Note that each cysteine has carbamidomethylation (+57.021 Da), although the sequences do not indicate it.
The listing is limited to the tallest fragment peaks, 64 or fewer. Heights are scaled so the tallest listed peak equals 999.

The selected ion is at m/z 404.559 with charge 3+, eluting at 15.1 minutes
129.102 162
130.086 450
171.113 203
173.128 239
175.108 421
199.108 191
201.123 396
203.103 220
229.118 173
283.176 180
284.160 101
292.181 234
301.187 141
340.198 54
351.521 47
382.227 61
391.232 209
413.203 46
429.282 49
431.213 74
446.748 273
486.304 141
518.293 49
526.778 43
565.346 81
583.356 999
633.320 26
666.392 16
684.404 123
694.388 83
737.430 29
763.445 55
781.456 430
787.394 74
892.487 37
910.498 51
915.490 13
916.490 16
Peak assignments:
301.19  y3
429.28  y4
486.30  y5
583.36  y6
292.18  y6^2
684.40  y7
781.46  y8
391.23  y8^2
910.50  y9
203.10  b2
431.21  b4
129.10  y1-H2O
130.09  y1-NH3
283.18  y3-H2O
666.39  y7-H2O
763.45  y8-H2O
382.23  y8-H2O^2
892.49  y9-H2O
446.75  y9-H2O^2
284.16  b3-H2O
413.20  b4-H2O
175.11  a2
171.11  PT-CO internal
173.13  TV-CO internal
199.11  PT internal
201.12  TV internal
229.12  VE internal
340.20  PGKG internal
Likeliest peptide: TTVEPTPGKGPK
Assignment confidence: 0.99
Theoretical neutral mass: 1210.6558 Da
Cleavages seen: 8 of 11
Source protein: Echinoderm microtubule-associated protein-like 4 (EML4, Q9HC35)
Location: 485-496
Order taken from the database: G10-K12

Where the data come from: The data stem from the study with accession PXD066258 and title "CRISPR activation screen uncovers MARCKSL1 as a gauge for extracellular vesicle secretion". The specimen is from Homo sapiens. The digesting enzyme was trypsin. Fragmentation type: HCD.